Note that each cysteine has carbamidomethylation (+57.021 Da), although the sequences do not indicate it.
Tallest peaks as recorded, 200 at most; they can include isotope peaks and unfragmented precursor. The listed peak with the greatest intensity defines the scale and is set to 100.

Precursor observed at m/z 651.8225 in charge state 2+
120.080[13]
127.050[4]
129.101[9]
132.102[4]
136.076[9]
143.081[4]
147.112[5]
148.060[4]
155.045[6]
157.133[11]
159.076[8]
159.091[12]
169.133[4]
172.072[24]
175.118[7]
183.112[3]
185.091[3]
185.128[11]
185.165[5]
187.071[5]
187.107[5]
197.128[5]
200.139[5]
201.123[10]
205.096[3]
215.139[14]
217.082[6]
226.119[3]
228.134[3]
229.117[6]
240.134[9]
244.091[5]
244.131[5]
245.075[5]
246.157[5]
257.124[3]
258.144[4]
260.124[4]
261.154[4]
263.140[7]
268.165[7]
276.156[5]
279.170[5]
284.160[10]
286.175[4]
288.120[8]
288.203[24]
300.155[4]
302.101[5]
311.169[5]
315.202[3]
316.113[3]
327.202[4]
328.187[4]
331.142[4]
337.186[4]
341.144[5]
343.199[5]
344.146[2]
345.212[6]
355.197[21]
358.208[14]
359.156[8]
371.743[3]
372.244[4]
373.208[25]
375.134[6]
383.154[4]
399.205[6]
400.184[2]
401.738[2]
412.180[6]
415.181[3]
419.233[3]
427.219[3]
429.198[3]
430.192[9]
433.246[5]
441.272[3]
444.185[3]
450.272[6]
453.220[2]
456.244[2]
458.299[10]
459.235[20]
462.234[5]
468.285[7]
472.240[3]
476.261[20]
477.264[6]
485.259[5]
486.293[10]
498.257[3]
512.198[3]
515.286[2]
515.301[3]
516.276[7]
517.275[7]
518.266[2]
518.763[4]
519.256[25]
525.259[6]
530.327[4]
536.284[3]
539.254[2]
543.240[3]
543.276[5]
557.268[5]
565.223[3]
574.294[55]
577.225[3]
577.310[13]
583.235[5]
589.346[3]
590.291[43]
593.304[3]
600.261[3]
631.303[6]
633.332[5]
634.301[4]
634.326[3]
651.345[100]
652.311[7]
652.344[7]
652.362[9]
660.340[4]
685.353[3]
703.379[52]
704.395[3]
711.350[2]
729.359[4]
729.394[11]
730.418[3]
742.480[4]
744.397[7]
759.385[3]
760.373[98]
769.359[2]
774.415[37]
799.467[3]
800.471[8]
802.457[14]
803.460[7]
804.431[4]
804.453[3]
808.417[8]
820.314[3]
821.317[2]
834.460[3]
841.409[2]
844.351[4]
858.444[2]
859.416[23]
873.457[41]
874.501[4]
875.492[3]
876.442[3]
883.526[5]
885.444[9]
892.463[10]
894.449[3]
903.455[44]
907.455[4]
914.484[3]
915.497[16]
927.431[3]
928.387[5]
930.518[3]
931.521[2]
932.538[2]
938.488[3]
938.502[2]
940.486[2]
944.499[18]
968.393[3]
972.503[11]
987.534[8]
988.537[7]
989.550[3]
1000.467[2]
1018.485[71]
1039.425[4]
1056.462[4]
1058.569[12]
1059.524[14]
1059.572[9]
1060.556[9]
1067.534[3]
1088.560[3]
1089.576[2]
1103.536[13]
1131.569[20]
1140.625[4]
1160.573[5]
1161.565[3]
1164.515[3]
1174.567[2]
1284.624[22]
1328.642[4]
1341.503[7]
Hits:
* AATDALWGGGDIR (prob. 90%)
Calculated monoisotopic mass: 1301.6364 Da | Mass error: -4.6 ppm | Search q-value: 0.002 | Protein match: Tyrosine--tRNA ligase (tyrS, A0A2X0TZU5) | Residues: 317-329 | Taxon: Schaalia odontolytica | Observed mass: 1301.630 Da | Termini: one end was not made by the enzyme | Order not shown by the fragments: G9-D11
Annotated peaks: 175.118: y1, 288.203: y2, 517.275: y5, 574.294: y6, 760.373: y7, 873.457: y8, 944.499: y9, 1059.524: y10, 1160.573: y11, 143.081: b2, 244.131: b3, 359.156: b4, 430.192: b5, 543.276: b6, 729.359: b7, 557.268: y6-17, 226.119: b3-18, 341.144: b4-18, 412.180: b5-18, 525.259: b6-18, 711.350: b7-18, 515.286: a6, 172.072: GGG internal, 288.120: ATD internal, 300.155: DAL internal, 159.091: immonium W

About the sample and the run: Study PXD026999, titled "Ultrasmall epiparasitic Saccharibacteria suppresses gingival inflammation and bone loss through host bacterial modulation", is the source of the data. The material is from Schaalia odontolytica. Conditions of this sample: material: cell wall; medium: brain heart infusion (BHI) broth; time: 24 h growth; extract: mutanolysin-released cell wall proteins. Protein digestion was performed with trypsin. Acquired on Orbitrap Fusion.